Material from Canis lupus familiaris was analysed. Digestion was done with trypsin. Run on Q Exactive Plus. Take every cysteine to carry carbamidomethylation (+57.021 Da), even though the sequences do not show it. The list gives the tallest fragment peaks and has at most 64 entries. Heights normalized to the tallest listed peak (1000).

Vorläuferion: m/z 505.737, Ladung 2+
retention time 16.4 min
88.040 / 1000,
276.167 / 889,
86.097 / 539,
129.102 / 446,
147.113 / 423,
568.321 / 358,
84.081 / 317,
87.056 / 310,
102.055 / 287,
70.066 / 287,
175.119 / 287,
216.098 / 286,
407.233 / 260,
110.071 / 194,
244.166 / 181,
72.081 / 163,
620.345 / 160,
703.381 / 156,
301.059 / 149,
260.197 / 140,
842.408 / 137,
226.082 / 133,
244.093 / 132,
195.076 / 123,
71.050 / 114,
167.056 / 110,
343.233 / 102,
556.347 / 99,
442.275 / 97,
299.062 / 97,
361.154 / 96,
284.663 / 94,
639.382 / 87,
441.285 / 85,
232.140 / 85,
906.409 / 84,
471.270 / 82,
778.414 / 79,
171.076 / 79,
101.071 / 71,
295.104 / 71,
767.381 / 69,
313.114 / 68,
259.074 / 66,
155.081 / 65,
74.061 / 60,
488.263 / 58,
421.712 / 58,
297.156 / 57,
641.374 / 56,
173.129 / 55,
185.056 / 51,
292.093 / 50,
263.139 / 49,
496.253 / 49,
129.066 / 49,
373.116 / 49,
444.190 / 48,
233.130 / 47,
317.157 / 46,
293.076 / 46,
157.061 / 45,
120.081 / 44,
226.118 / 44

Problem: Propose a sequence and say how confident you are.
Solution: NEM(ox)NVM(ox)IK
Est. probability: 0.98
Close rivals: none

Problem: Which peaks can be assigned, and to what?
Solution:
mz,ion
147.113,y1
260.197,y2
407.233,y3
620.345,y5
767.381,y6
244.093,b2
129.102,y1-H2O
343.233,y3-CH4SO
556.347,y5-CH4SO
703.381,y6-CH4SO
226.082,b2-H2O
373.116,b3-H2O
87.056,a1
216.098,a2
361.154,int. M(ox)NV
72.081,Imm-V
84.081,Imm-K-NH3
86.097,Imm-L/I
102.055,Imm-E

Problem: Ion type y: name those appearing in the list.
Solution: y1, y2, y3, y5 and y6.

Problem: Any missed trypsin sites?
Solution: Missed sites: 0.